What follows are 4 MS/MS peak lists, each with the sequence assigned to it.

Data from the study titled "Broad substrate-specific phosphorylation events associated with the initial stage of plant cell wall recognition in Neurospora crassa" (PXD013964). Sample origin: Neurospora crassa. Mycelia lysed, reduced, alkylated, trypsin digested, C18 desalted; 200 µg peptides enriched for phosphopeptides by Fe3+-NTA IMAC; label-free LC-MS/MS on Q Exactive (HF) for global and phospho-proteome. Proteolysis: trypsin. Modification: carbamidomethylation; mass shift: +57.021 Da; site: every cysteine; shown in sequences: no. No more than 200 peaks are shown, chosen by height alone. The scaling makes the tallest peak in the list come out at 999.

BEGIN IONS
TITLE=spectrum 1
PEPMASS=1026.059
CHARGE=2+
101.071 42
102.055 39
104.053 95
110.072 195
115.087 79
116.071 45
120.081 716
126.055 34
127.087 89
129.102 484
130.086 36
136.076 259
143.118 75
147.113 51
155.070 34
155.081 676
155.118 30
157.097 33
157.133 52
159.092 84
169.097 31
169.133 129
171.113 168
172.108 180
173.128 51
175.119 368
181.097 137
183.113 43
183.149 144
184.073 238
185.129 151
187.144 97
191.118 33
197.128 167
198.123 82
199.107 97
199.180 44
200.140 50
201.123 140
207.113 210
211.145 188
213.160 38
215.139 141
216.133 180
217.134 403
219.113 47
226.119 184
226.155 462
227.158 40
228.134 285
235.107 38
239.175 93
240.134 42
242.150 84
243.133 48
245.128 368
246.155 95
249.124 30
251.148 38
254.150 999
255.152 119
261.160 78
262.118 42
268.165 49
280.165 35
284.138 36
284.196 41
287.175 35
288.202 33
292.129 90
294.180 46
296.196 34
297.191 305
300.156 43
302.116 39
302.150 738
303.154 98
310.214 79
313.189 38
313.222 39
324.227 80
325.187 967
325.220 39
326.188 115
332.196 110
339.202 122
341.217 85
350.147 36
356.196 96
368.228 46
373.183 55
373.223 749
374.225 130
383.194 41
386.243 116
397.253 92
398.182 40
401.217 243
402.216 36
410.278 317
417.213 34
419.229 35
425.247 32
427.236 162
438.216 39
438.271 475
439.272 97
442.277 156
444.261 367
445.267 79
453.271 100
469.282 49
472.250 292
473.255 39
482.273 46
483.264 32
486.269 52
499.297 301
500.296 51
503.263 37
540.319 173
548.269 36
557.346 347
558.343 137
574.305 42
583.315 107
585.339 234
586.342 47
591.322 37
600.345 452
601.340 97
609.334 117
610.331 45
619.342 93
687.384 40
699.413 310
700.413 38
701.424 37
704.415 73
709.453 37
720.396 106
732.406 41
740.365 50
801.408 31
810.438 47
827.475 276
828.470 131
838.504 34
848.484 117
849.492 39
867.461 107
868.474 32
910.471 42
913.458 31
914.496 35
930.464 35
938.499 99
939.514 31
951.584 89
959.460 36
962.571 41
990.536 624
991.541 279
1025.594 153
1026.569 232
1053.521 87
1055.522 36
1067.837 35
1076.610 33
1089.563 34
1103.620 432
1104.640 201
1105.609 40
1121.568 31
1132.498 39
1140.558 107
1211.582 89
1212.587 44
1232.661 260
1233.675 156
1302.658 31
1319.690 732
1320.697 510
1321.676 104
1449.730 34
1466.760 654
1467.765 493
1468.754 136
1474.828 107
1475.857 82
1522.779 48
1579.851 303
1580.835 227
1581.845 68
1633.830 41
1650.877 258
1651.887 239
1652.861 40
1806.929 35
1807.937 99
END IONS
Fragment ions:
175.12 → y1
246.16 → y2
442.28 → y4
499.30 → y5
600.35 → y6
699.41 → y7
827.48 → y8
990.54 → y9
1103.62 → y10
1232.66 → y11
1319.69 → y12
1466.76 → y13
1579.85 → y14
1650.88 → y15
245.13 → b2
302.15 → b3
401.22 → b4
472.25 → b5
585.34 → b6
732.41 → b7
425.25 → y4-17
482.27 → y5-17
583.32 → y6-17
810.44 → y8-17
1302.66 → y12-17
1449.73 → y13-17
284.14 → b3-18
930.46 → b9-18
217.13 → a2
373.22 → a4
444.26 → a5
557.35 → a6
704.42 → a7
228.13 → internal GVA
254.15 → internal PGV
268.17 → internal PVA
284.20 → internal VAL
325.19 → internal PGVA
332.20 → internal ALF
341.22 → internal GVAL
419.23 → internal ALFS
438.27 → internal PGVAL
101.07 → imm(Q)
102.06 → imm(E)
120.08 → imm(F)
136.08 → imm(Y)
255.15 → internal PGV isotope
303.15 → b3 isotope
326.19 → internal PGVA isotope
374.23 → a4 isotope
439.27 → internal PGVAL isotope
445.27 → a5 isotope
473.26 → b5 isotope
500.30 → y5 isotope
586.34 → b6 isotope
700.41 → y7 isotope
991.54 → y9 isotope
1233.68 → y11 isotope
1320.70 → y12 isotope
1467.77 → y13 isotope
1651.89 → y15 isotope
Proposed peptides:
1. FPGVALFSEIYQVTGPVAR	good, 90%

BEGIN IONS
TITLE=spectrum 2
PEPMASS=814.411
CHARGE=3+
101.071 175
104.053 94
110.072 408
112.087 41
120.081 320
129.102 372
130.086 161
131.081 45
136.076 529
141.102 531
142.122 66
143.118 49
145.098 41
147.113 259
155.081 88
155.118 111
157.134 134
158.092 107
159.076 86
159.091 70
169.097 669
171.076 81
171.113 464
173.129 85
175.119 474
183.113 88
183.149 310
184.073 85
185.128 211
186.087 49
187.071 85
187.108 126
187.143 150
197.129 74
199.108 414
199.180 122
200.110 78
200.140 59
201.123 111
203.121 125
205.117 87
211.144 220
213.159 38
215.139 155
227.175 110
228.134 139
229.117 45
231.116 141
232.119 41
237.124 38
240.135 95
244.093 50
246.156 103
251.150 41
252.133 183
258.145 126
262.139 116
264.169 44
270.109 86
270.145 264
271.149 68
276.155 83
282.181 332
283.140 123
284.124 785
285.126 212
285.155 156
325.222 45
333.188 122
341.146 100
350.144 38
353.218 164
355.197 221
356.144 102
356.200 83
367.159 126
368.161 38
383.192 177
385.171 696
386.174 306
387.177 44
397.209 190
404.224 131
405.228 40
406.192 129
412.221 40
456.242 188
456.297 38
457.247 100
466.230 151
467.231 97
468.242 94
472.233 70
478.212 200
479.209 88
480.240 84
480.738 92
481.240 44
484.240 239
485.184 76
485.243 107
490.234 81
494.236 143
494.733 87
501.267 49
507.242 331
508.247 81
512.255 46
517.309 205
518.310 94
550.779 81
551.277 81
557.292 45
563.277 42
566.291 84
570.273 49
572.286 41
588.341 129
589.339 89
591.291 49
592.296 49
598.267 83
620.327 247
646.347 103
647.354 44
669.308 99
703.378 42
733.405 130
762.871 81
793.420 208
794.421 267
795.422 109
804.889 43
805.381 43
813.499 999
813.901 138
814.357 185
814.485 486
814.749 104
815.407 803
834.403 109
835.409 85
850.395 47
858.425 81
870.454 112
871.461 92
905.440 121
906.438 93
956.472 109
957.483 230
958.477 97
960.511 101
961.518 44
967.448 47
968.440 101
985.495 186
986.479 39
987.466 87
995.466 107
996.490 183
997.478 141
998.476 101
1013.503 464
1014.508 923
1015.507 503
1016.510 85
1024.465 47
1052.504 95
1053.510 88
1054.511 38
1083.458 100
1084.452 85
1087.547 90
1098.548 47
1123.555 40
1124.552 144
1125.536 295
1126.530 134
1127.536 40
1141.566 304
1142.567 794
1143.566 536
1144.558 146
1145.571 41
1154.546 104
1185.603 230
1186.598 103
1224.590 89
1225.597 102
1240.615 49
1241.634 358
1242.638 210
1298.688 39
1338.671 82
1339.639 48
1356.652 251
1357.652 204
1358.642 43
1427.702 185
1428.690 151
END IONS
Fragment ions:
147.11 → y1
262.14 → y2
406.19 → y4
507.24 → y5
620.33 → y6
733.41 → y7
870.45 → y8
985.50 → y9
1185.60 → y11
1298.69 → y12
169.10 → b2
282.18 → b3
353.22 → b4
468.24 → b5
129.10 → y1-18
130.09 → y1-17
484.24 → y9-18^2
264.17 → b3-18
1024.47 → b12-18
141.10 → a2
325.22 → a4
397.21 → internal PLAD
110.07 → imm(H)
508.25 → y5 isotope
871.46 → y8 isotope
1186.60 → y11 isotope
Proposed peptides:
1. APLADTASNGGSTLSLDHLITGSDK	firm, 99%

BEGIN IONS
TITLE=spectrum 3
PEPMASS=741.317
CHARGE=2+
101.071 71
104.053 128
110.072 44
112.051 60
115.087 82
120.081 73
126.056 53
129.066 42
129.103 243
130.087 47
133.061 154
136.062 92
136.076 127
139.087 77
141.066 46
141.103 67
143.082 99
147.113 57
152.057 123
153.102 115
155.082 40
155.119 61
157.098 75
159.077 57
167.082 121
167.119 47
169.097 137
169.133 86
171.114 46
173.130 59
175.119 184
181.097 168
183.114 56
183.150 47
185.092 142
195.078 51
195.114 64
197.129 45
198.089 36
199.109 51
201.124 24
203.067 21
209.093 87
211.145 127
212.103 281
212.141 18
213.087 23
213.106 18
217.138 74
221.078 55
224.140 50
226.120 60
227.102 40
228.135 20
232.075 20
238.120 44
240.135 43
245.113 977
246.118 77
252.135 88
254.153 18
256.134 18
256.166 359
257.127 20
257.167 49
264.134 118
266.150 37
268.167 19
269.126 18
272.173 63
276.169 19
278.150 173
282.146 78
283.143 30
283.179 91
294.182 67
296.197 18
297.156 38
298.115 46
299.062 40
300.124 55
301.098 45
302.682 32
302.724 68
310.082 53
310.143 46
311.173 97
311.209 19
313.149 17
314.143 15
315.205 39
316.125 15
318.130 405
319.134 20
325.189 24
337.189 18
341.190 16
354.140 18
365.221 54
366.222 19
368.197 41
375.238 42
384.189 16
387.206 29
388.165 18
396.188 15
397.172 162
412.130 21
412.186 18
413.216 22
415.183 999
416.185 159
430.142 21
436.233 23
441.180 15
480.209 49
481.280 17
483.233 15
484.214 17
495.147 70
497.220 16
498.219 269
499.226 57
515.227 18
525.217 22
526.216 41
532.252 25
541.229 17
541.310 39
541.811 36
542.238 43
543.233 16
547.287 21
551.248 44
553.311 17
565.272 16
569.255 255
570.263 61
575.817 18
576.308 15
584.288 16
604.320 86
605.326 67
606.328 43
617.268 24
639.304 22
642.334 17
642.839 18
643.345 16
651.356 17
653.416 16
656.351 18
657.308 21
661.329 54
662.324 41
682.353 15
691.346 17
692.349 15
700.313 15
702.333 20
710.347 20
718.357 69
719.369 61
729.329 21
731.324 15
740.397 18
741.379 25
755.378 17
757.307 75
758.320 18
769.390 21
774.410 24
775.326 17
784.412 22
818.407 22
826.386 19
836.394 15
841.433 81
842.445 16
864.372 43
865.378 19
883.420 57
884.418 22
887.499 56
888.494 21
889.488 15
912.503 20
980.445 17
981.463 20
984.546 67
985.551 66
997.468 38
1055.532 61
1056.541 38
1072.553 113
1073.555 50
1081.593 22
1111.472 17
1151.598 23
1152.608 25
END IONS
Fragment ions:
221.08 → y2
318.13 → y3
415.18 → y4
143.08 → b2
256.17 → b3
387.21 → b4
203.07 → y2-18
397.17 → y4-18
498.22 → y5-98
569.26 → y6-98
883.42 → y10-98
997.47 → y11-98
115.09 → a2
264.13 → internal PPS-18
282.15 → internal PPS
316.13 → internal NGGS
104.05 → imm(M)
257.17 → b3 isotope
319.13 → y3 isotope
416.19 → y4 isotope
499.23 → y5-98 isotope
570.26 → y6-98 isotope
884.42 → y10-98 isotope
Proposed peptides:
1. AAIMNGGSIAT(+79.97)PPSD	good, 95%

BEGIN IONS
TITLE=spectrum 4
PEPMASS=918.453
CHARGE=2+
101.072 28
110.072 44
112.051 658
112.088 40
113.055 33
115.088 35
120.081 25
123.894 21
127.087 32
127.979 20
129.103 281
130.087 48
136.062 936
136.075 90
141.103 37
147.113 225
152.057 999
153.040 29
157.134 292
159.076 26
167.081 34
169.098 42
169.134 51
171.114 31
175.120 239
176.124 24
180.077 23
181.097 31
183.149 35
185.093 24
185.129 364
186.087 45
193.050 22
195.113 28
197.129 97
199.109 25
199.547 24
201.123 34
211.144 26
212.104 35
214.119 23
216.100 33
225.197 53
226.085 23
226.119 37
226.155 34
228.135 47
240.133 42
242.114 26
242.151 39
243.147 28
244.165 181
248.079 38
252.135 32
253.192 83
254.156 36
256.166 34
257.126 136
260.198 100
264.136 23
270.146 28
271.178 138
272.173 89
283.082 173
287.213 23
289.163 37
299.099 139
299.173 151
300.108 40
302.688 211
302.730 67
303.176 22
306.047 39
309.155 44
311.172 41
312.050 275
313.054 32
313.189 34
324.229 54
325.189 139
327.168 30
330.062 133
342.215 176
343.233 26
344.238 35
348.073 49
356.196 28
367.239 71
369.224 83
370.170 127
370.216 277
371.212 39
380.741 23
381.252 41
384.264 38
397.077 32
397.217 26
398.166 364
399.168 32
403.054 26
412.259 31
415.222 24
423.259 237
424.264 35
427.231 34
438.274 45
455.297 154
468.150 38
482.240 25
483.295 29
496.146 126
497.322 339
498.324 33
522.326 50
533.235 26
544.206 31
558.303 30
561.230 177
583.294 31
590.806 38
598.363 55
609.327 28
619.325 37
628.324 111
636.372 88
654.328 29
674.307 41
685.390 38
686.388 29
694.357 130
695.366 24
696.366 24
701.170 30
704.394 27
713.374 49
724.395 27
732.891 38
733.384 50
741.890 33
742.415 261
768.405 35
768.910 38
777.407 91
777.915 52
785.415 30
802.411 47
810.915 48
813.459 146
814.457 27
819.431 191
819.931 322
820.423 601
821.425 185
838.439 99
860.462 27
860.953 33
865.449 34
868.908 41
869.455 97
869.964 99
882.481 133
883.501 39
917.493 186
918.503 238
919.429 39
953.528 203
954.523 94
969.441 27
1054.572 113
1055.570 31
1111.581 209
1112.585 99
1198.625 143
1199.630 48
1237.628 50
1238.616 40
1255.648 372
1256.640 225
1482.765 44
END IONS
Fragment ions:
147.11 → y1
244.17 → y2
497.32 → y4
598.36 → y5
685.39 → y6
742.42 → y7
813.46 → y8
185.13 → b2
256.17 → b3
313.19 → b4
483.30 → b6
785.42 → b10
129.10 → y1-18
130.09 → y1-17
226.16 → y2-18
882.48 → y9-98
953.53 → y10-98
1054.57 → y11-98
1111.58 → y12-98
1198.63 → y13-98
1255.65 → y14-98
628.32 → y14-98^2
713.37 → y16-98^2
1482.77 → y17-98
741.89 → y17-98^2
777.41 → y18-98^2
609.33 → b8-18
838.44 → b11-18
157.13 → a2
455.30 → a6
869.46 → prec-98^2
186.09 → internal AGG
216.10 → internal AGS
228.14 → internal GGL
242.15 → internal LAG
299.17 → internal LAGG
112.09 → imm(R-17)
498.32 → y4 isotope
686.39 → y6 isotope
777.92 → y18-98^2 isotope
814.46 → y8 isotope
869.96 → prec-98^2 isotope
954.52 → y10-98 isotope
1055.57 → y11-98 isotope
1112.59 → y12-98 isotope
1199.63 → y13-98 isotope
Proposed peptides:
1. ALAGGLGSGTAS(+79.97)AGSTPRPK	firm, 98%